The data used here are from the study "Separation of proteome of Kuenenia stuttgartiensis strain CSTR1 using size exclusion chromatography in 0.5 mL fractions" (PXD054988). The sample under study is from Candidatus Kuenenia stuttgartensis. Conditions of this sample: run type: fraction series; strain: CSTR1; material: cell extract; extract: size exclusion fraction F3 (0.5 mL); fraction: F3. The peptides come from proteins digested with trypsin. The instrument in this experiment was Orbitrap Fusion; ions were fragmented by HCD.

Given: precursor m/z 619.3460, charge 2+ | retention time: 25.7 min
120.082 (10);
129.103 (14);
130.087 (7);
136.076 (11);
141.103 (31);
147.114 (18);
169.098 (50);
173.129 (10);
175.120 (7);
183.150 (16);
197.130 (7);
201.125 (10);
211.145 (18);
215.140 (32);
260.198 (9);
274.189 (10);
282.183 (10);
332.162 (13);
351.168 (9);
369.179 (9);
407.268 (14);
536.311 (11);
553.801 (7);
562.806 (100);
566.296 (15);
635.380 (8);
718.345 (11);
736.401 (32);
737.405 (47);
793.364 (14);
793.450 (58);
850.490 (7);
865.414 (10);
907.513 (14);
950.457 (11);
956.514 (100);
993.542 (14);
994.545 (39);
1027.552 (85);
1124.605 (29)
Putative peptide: IPAYGTVEFIK
How sure: very high, 99%
PTMs: none; Theoretical neutral mass: 1236.6754 Da; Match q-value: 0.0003; From protein: Phosphatidylserine decarboxylase proenzyme (psd, Q1Q0V2); Residues: 104-114; Organism: Kuenenia stuttgartiensis; Measured neutral mass: 1236.677 Da; Order taken from the database: G5-T6
Explained peaks:
120.082 (10) (imm F);
129.103 (14) (y1-H2O);
130.087 (7) (y1-NH3);
136.076 (11) (imm Y);
141.103 (31) (int(PA-CO));
147.114 (18) (y1);
169.098 (50) (int(PA));
173.129 (10) (int(TV-CO));
175.120 (7) (?);
183.150 (16) (a2);
197.130 (7) (?);
201.125 (10) (int(TV));
211.145 (18) (b2);
215.140 (32) (?);
260.198 (9) (y2);
274.189 (10) (?);
282.183 (10) (b3);
332.162 (13) (int(PAY));
351.168 (9) (?);
369.179 (9) (?);
407.268 (14) (y3);
536.311 (11) (y4);
553.801 (7) (y10-H2O++);
562.806 (100) (y10++);
566.296 (15) (?);
635.380 (8) (y5);
718.345 (11) (?);
736.401 (32) (?);
737.405 (47) (?);
793.364 (14) (?);
793.450 (58) (y7);
850.490 (7) (?);
865.414 (10) (?);
907.513 (14) (?);
950.457 (11) (?);
956.514 (100) (y8);
993.542 (14) (?);
994.545 (39) (?);
1027.552 (85) (y9);
1124.605 (29) (y10)